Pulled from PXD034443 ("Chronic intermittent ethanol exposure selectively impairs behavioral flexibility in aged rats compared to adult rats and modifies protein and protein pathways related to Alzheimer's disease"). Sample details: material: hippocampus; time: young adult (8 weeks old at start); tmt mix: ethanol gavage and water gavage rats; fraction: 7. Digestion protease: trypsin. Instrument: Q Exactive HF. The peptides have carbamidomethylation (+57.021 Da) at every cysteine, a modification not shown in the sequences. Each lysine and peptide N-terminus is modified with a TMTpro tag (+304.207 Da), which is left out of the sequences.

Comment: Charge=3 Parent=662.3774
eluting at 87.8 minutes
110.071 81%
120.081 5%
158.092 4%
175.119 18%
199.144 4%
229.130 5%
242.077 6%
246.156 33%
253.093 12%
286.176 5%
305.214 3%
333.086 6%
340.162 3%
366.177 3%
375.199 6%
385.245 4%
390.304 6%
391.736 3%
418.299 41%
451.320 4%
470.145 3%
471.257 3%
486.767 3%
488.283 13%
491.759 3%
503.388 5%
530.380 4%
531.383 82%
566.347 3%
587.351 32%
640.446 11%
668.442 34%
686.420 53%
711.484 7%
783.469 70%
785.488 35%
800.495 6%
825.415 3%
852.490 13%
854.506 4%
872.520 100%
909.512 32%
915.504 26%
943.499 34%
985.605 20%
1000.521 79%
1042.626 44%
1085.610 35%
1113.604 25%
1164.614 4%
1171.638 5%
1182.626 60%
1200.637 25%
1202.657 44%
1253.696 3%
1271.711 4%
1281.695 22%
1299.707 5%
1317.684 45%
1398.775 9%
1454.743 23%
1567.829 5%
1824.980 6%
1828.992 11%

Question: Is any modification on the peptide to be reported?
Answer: None to report.

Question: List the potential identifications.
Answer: LLHDCGLSVVVLEAR (prob. 99%)

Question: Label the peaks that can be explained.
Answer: {"110.071": "Imm-H", "158.092": "y1-NH3", "175.119": "y1", "199.144": "VV internal", "229.130": "y2-NH3", "246.156": "y2", "253.093": "HD internal", "286.176": "SVV internal", "305.214": "intact tag", "333.086": "DCG internal", "366.177": "LHD internal", "375.199": "y3", "385.245": "SVVV internal", "390.304": "a1", "418.299": "b1", "470.145": "HDCG internal", "471.257": "y4-NH3", "488.283": "y4", "491.759": "b6-H2O++", "503.388": "a2", "531.383": "b2", "587.351": "y5", "640.446": "a3", "668.442": "b3", "686.420": "y6", "783.469": "b4", "785.488": "y7", "854.506": "y8-H2O", "872.520": "y8", "915.504": "a5", "943.499": "b5", "985.605": "y9", "1000.521": "b6", "1042.626": "y10", "1085.610": "a7", "1113.604": "b7", "1182.626": "b8-H2O", "1200.637": "b8", "1202.657": "y11", "1271.711": "a9", "1281.695": "b9-H2O", "1299.707": "b9", "1317.684": "y12", "1398.775": "b10", "1454.743": "y13", "1567.829": "y14"}